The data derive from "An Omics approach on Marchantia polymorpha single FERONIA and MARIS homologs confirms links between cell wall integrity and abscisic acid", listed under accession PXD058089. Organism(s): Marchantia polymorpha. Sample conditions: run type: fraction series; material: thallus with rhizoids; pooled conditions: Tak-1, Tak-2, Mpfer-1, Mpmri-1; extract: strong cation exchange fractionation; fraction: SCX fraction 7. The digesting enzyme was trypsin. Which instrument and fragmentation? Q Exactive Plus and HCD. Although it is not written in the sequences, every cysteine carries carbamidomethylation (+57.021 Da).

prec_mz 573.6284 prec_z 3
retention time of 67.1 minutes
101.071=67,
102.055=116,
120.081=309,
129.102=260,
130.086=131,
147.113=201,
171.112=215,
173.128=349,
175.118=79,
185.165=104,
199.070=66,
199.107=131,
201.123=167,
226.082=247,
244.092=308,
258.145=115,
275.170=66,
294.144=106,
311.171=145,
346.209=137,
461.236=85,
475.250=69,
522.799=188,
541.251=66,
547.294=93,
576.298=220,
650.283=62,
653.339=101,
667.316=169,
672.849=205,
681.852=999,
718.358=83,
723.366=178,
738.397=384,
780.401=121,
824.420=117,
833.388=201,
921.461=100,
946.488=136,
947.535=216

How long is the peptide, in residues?
The peptide has 15 residues.

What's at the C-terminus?
K (lysine).

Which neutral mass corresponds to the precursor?
Taking the proton mass 1.00728 off the m/z and then multiplying by 3 gives 1717.863 Da.

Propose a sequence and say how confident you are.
{"ENIGDRLPTFTEAQK": "secure"}

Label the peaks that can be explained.
681.852	y12^2+
738.397	y13^2+
120.081	immonium F
244.092	b2
129.102	y1-H2O
226.082	b2-H2O
576.298	y5
171.112	int. IG
672.849	y12-H2O^2+
147.113	y1
723.366	y6
667.316	b6-H2O
346.209	y3
199.107	int. PT
130.086	y1-NH3
780.401	b7-H2O
824.420	y7
102.055	a1
258.145	y2-NH3
653.339	y11^2+
921.461	y8
461.236	y8^2+
475.250	y4
101.071	immonium Q
275.170	y2

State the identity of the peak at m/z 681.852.
Identity of m/z 681.852: y12^2+ - the last 12 residues (GDRLPTFTEAQK), charge 2+.

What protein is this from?
Beta-glucosidase (AXG93_115s1620, A0A176W777), residues 349 to 363; number of other genes with the same peptide: 1.

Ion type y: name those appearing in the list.
y1, y2, y3, y4, y5, y6, y7, y8, y11, y12 and y13.